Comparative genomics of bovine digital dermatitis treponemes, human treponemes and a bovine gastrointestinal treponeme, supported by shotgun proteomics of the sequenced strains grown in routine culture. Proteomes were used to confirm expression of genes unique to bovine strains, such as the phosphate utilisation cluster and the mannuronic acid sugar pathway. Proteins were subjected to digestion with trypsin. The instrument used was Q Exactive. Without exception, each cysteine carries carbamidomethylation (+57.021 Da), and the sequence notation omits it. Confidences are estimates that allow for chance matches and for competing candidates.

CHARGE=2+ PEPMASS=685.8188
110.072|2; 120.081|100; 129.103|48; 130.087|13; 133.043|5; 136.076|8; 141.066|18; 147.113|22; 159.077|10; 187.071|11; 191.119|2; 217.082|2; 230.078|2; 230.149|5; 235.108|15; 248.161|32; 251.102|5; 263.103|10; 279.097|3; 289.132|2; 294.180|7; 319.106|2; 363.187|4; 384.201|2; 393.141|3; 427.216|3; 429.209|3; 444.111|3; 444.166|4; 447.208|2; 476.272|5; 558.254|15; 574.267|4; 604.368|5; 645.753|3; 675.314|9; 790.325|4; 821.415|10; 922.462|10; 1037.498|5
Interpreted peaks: y1 (147.11) | y2 (248.16) | y3 (363.19) | y4 (476.27) | y5 (604.37) | y7 (821.42) | y8 (922.46) | y9 (1037.50) | b2 (187.07) | y1-18 (129.10) | y1-17 (130.09) | y2-18 (230.15) | a2 (159.08) | internal DT (217.08) | internal DF-28 (235.11) | internal DF (263.10) | internal CK (289.13) | internal TGC (319.11) | F immonium (120.08) | C(cam) immonium (133.04)
Putative IDs:
#1 ADFDTGCKLDTK (confidence 0.99)
Modified residues: only the fixed ones; Theoretical neutral mass: 1369.6184 Da; Explained intensity: 76%; Bond coverage: 9 of 11; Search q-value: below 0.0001; From protein: KaiC-like domain-containing protein (HMPREF9195_00760, A0AA87NS20); Residues: 209-220; Observed mass: 1369.623 Da